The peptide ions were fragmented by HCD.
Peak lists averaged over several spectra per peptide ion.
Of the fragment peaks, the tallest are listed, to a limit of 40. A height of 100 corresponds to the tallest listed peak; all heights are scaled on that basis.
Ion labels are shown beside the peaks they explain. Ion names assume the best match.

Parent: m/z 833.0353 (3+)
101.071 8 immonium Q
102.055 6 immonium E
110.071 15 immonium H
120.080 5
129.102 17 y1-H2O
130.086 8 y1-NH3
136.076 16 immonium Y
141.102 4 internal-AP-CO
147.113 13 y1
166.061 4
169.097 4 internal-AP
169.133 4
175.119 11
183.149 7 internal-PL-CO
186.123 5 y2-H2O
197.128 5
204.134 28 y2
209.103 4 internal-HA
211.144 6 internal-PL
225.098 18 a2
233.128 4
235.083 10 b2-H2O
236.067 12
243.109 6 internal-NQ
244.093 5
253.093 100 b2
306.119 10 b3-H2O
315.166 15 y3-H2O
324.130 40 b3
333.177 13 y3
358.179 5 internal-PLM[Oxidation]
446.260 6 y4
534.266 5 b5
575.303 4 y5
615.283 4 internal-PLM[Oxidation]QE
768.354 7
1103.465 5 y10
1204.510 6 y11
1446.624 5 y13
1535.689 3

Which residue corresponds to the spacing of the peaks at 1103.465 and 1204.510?
The gap comes to 101.045. The residue that fits is threonine (T), residue mass 101.048.

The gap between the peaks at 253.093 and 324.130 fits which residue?
The gap is 71.037, which matches alanine (A), residue mass 71.037.

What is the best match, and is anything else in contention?
DHAPLM[Oxidation]QEINQTGGYNDEIEGK plus a sodium ion in place of a proton (+21.982 Da), site not determined
Chance of being right: 0.99
Runners-up: none close

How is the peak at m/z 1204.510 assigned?
The ion observed at m/z 1204.510 is y11. It represents the last 11 residues (TGGYNDEIEGK), charge 1+.

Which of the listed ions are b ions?
b2, b3 and b5.